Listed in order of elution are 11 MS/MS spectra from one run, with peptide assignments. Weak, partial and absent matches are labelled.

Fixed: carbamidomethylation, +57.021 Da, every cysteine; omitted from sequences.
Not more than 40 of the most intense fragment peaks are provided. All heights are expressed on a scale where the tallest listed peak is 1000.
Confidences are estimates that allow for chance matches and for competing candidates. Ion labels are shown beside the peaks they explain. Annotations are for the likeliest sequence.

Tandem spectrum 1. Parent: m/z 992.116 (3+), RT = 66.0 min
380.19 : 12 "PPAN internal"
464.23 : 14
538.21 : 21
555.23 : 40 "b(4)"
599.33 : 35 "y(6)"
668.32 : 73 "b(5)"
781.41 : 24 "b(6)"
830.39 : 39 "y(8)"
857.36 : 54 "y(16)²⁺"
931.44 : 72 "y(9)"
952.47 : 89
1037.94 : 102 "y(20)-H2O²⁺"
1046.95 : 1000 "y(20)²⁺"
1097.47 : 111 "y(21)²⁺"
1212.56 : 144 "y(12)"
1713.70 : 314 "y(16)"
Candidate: (carb)-HTCILITPPANPCEDGSHTCAPAGQAR 35%; alternatively something else 65%
Measured neutral mass: 2973.326 Da

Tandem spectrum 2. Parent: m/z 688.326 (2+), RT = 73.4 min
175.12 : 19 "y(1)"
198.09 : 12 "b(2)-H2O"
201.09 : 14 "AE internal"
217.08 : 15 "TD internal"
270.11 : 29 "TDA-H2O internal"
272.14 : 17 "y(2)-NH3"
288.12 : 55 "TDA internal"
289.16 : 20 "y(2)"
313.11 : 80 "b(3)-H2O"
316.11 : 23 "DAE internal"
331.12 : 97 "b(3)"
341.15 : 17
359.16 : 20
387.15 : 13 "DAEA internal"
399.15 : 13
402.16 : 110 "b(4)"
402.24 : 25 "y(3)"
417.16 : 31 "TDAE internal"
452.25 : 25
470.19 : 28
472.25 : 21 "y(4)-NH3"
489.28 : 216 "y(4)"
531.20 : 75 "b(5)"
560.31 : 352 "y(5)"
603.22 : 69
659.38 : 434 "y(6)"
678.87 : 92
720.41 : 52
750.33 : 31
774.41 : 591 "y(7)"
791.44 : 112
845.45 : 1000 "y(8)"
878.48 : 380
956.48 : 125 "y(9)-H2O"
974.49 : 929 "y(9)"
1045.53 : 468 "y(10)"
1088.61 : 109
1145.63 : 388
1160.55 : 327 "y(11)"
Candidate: (carb)-ATDAEADVASLNR 85%; alternatively something else 15%
Modifications: carbamylation on the N-terminus
Chemical formula: C54H90N18O24
Bond coverage: 11 of 12
Measured neutral mass: 1374.637 Da

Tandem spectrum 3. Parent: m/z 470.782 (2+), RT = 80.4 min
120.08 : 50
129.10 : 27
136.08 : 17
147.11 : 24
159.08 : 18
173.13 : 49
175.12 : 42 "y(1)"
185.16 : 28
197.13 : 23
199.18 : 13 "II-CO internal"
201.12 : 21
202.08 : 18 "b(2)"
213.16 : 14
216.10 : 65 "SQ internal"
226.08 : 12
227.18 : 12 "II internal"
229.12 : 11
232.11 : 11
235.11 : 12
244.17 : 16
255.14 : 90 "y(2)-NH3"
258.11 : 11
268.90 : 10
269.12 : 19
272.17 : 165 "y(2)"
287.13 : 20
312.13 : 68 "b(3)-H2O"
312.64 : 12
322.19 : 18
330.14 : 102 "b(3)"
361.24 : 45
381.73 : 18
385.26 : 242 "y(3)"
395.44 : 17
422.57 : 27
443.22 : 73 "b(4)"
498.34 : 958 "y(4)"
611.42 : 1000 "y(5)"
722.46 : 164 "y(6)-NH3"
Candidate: (carb)-ASQIIIPR 90%
Modifications: carbamylation on the N-terminus
Chemical formula: C41H73N13O12
Bond coverage: 6 of 7
Protein match: Integrin alpha-1 (ITGA1, P56199)
Protein positions: 410-417
Organism: Homo sapiens
Measured neutral mass: 939.549 Da

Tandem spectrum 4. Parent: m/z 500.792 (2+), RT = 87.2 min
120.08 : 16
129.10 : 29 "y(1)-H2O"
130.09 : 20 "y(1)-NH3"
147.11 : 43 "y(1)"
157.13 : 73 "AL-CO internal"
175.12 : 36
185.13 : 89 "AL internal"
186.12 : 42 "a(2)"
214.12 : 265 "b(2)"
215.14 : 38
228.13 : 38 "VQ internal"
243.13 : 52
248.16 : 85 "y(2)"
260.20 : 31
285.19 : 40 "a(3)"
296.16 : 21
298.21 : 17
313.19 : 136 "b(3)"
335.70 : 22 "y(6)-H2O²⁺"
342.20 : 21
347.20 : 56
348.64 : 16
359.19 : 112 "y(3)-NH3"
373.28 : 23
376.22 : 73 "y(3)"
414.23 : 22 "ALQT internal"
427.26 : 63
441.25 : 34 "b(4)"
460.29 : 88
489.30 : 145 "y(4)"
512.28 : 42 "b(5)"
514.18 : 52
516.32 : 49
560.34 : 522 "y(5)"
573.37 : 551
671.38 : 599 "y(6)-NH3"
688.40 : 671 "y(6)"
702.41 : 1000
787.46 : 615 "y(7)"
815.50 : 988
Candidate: (carb)-GLVQALQTK 85%; alternatively something else 15%
Modifications: carbamylation on the N-terminus
Chemical formula: C43H77N13O14
Bond coverage: 7 of 8
Protein match: Fatty acid synthase (FASN, P49327)
Protein positions: 1143-1151
Organism: Homo sapiens
Measured neutral mass: 999.569 Da

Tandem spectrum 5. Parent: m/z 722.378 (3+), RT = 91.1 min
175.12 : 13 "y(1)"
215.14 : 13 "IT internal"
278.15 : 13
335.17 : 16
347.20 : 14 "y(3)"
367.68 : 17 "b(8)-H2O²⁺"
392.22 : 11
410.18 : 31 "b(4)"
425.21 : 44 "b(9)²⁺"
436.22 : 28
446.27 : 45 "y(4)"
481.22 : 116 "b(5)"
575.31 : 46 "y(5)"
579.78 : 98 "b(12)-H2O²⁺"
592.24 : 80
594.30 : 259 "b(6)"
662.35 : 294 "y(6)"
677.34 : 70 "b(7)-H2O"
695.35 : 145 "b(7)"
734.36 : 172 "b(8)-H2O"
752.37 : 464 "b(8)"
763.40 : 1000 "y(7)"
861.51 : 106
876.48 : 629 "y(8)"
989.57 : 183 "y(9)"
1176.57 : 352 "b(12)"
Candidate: (carb)-ASAHAITGPPTELITSEVTAR 85%; alternatively something else 15%
Modifications: carbamylation on the N-terminus
Chemical formula: C92H153N27O33
Bond coverage: 14 of 20
Protein match: Collagen alpha-1(XIV) chain (COL14A1, Q05707)
Protein positions: 347-367
Organism: Homo sapiens
Measured neutral mass: 2164.112 Da

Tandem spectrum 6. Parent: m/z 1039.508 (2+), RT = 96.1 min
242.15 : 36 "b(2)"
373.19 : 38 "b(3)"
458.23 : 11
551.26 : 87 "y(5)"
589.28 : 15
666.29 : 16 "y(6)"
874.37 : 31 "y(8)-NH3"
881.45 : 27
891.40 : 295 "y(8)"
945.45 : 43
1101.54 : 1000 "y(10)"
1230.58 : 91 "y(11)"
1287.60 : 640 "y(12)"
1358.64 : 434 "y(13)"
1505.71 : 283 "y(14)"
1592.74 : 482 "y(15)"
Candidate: IQMLSFAGEPLPQN(deam)SSMAR 98%
Modifications: deamidation on N14
Chemical formula: C89H144N24O29S2
Bond coverage: 11 of 18
Protein match: Amine oxidase [copper-containing] 3 (AOC3, Q16853)
Protein positions: 605-623
Organism: Homo sapiens
Measured neutral mass: 2077.001 Da

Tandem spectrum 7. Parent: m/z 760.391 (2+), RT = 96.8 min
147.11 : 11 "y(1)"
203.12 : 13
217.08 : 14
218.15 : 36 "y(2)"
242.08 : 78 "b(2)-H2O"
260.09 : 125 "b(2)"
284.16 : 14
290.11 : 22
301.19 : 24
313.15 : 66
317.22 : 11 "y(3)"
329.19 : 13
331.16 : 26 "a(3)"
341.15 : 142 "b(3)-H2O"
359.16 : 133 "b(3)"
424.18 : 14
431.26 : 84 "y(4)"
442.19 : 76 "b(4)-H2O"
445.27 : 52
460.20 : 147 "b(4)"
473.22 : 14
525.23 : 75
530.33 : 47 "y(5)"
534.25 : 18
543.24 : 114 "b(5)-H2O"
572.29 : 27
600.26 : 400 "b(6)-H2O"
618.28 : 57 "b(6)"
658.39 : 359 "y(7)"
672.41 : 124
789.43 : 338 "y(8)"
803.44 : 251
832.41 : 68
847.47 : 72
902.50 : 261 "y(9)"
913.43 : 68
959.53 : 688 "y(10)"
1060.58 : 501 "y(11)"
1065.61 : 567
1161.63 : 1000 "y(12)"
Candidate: (carb)-DTVTTGLMGAVNVAK 85%; alternatively something else 15%
Modifications: carbamylation on the N-terminus
Chemical formula: C63H110N18O23S
Bond coverage: 12 of 14
Protein match: Perilipin-4 (PLIN4, Q96Q06)
Protein positions: 698-712
Organism: Homo sapiens
Measured neutral mass: 1518.767 Da

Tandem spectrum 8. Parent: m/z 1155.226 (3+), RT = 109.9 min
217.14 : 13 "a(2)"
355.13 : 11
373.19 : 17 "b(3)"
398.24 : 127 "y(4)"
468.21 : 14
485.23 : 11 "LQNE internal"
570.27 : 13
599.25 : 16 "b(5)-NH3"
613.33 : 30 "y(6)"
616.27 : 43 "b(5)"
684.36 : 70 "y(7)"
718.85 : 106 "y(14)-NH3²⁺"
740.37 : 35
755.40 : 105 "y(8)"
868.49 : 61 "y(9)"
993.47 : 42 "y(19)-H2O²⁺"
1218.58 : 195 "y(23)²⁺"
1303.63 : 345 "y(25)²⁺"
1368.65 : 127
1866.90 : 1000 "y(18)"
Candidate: MLQNELEGLGDIFHPMNAEEQAQLAASQPGPK 90%
Modifications: none
Chemical formula: C149H235N41O50S2
Bond coverage: 10 of 31
Protein match: Perilipin-4 (PLIN4, Q96Q06)
Protein positions: 1151-1182
Organism: Homo sapiens
Measured neutral mass: 3462.656 Da

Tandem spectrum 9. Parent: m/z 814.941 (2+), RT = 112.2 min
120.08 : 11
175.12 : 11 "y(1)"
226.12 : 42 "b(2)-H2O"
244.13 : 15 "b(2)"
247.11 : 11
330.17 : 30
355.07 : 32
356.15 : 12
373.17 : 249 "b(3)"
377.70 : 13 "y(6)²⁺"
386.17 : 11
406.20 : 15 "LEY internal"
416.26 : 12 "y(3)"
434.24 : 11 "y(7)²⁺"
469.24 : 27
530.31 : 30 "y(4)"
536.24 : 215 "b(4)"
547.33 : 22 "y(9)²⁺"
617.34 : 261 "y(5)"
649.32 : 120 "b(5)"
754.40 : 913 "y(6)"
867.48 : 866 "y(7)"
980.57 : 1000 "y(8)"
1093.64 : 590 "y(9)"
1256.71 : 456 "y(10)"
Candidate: (carb)-SLEYLLLHSNQLR 90%
Modifications: carbamylation on the N-terminus
Chemical formula: C72H117N21O22
Bond coverage: 10 of 12
Protein match: Podocan (PODN, Q7Z5L7)
Protein positions: 334-346
Organism: Homo sapiens
Measured neutral mass: 1627.867 Da

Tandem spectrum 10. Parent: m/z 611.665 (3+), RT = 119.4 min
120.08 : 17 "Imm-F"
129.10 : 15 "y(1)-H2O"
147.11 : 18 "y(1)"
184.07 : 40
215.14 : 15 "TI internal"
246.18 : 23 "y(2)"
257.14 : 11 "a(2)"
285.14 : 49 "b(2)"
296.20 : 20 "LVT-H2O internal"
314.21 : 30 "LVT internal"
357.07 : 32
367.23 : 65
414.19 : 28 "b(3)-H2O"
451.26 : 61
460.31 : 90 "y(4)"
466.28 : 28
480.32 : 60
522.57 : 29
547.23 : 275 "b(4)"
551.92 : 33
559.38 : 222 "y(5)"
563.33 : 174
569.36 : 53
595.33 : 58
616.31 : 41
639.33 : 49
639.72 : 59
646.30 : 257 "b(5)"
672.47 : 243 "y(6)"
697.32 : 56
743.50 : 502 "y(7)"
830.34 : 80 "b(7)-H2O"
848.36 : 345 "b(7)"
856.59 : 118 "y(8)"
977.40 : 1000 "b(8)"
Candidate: HFFN(deam)VSDELALVTIVK 98%
Modifications: deamidation on N4
Chemical formula: C86H133N19O25
Bond coverage: 11 of 15
Protein match: Integrin alpha-1 (ITGA1, P56199)
Protein positions: 338-353
Organism: Homo sapiens
Measured neutral mass: 1831.973 Da

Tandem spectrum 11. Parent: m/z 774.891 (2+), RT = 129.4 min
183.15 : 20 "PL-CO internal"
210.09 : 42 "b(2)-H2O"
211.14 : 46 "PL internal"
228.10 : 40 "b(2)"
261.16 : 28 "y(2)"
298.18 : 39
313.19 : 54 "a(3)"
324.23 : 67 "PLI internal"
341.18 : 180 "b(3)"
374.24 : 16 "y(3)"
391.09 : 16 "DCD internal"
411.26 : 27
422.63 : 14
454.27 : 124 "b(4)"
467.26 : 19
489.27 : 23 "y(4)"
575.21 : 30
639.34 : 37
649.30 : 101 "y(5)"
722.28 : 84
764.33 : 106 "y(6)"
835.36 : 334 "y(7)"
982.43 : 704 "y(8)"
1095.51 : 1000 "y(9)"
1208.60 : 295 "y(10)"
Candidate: (carb)-SPLIIFADCDLNK 90%
Modifications: carbamylation on the N-terminus
Chemical formula: C68H109N17O22S
Bond coverage: 10 of 12
Protein match: Cytosolic 10-formyltetrahydrofolate dehydrogenase (ALDH1L1, O75891)
Protein positions: 678-690
Organism: Homo sapiens
Measured neutral mass: 1547.767 Da

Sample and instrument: Organism: Homo sapiens. The study asks whether the tumor extracellular matrix directly educates tumor-associated macrophage phenotypes in ovarian cancer omental metastasis. Patient metastatic tissues were decellularized, and their ECM composition was profiled by ECM-focused proteomics; these profiles were grouped into ECM composition groups and related to disease score and immune cell counts. Monocytes were then cultured on the decellularized tissues. Sample conditions: clinical group: ovarian cancer metastasis; extract: ECM enrichment, urea solubilization, trypsin digest. The proteins had been digested by trypsin. The measurements were made on Q Exactive.